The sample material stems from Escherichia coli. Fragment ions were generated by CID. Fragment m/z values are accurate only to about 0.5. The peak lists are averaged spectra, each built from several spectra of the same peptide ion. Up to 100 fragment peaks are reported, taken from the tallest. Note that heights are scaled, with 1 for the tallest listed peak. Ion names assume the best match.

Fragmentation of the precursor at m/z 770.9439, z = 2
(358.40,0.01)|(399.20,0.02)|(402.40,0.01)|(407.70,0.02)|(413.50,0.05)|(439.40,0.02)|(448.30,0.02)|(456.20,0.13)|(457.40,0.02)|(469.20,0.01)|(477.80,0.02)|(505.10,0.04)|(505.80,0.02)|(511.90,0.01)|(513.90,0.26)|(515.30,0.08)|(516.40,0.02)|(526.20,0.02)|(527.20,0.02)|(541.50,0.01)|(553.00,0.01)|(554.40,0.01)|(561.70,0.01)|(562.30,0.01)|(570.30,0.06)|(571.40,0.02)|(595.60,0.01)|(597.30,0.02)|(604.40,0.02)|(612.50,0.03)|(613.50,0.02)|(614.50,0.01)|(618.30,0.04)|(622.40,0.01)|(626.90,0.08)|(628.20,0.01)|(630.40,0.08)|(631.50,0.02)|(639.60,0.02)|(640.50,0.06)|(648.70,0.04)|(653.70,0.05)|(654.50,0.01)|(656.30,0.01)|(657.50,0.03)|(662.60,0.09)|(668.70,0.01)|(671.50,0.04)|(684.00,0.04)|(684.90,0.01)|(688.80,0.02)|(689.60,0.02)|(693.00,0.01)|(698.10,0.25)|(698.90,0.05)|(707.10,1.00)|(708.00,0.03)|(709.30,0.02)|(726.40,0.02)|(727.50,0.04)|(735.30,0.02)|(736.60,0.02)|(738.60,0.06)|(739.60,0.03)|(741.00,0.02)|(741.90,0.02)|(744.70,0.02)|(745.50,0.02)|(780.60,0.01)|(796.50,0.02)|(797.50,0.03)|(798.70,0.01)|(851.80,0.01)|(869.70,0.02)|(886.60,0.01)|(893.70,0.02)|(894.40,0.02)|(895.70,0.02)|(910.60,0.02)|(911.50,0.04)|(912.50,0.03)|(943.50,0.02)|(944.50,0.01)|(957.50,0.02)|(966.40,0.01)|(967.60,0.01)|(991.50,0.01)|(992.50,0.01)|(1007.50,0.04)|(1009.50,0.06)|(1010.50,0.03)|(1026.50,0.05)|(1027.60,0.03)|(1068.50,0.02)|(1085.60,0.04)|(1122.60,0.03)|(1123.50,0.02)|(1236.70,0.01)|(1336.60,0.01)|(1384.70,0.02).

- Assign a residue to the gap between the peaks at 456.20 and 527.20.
  Taking the difference yields 71.00, in agreement with alanine (A), residue mass 71.04.

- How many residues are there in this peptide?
  The peptide is 14 residues long.

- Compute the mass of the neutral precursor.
  Multiplying (m/z − 1.00728) by 2 gives a neutral mass of 1539.873 Da.

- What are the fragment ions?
  515.30 (y5+); 630.40 (y6+ +D); 1085.60 (y10+); 1384.70 (y13+ +VAE); 456.20 (b4+); 527.20 (b5+ +A); 640.50 (b6+ +L); 796.50 (b7+ +R); 911.50 (b8+ +D); 1026.50 (b9+ +D); 513.90 (b9++); 662.60 (b12++ +LLA); 698.10 (b13++ +A); 894.40 (b8-NH3+); 1009.50 (b9-NH3+); 1122.60 (b10-NH3+); 457.40 (b4+ 13C); 516.40 (y5+ 13C); 631.50 (y6+ 13C); 1010.50 (b9-NH3+ 13C); 1027.60 (b9+ 13C); 1123.50 (b10-NH3+ 13C)

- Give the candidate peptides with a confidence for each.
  {"RVAEALRDDLLAAK": 0.99}

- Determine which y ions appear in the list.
  y5, y6, y10 and y13.